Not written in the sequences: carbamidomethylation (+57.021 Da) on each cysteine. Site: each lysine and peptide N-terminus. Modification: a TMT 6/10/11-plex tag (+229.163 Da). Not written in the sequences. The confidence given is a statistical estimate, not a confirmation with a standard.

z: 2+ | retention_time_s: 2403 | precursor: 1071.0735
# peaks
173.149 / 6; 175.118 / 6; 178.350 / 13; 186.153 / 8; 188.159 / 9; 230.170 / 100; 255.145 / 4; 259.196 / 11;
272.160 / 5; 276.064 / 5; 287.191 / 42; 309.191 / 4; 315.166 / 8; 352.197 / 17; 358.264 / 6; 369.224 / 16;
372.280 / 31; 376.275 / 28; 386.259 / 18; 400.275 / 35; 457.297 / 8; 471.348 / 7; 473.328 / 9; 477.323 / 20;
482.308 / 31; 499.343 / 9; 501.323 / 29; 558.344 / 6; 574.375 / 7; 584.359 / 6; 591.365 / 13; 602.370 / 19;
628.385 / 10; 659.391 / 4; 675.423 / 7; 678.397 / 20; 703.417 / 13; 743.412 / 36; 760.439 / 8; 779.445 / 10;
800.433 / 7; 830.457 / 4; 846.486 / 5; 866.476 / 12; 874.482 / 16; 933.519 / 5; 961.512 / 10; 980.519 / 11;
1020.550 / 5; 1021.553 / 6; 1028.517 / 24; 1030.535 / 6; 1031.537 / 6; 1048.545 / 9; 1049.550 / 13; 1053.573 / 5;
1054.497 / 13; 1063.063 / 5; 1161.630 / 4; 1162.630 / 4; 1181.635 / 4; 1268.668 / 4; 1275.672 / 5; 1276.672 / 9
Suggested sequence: GLTTTGNSSLNSTSNTK (prob. 0.99)
Modified residues: only the fixed ones
Chemical formula: C82[13C]8H155N23[15N]2O34
Calculated mass: 2140.1377 Da
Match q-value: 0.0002
Taxon: Homo sapiens
Order taken from the database: none
Peaks accounted for: y1 (376.275) | y2 (477.323) | y3 (591.365) | y4 (678.397) | y5 (779.445) | y6 (866.476) | y7 (980.519) | b1 (287.191) | b2 (400.275) | b3 (501.323) | b4 (602.370) | b5 (703.417) | b6 (760.439) | b7 (874.482) | b8 (961.512) | b9 (1048.545) | b10 (1161.630) | b11 (1275.672) | y1-H2O (358.264) | y9-H2O (1162.630) | b4-H2O (584.359) | b9-H2O (1030.535) | a1 (259.196) | a2 (372.280) | a3 (473.328) | a4 (574.375) | a5 (675.423) | a7 (846.486) | a8 (933.519) | a9 (1020.550) | SLN internal (315.166) | tag ion (230.170) | a9 isotope (1021.553) | b9-H2O isotope (1031.537)

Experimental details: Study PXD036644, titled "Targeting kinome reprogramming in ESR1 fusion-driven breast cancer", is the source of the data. The study's record names Homo sapiens and Mus musculus. Sample conditions: material: patient-derived xenograft tumor; clinical group: ER-positive breast cancer; fraction: 05. Digestion enzyme: trypsin. Acquired on LTQ Orbitrap with HCD.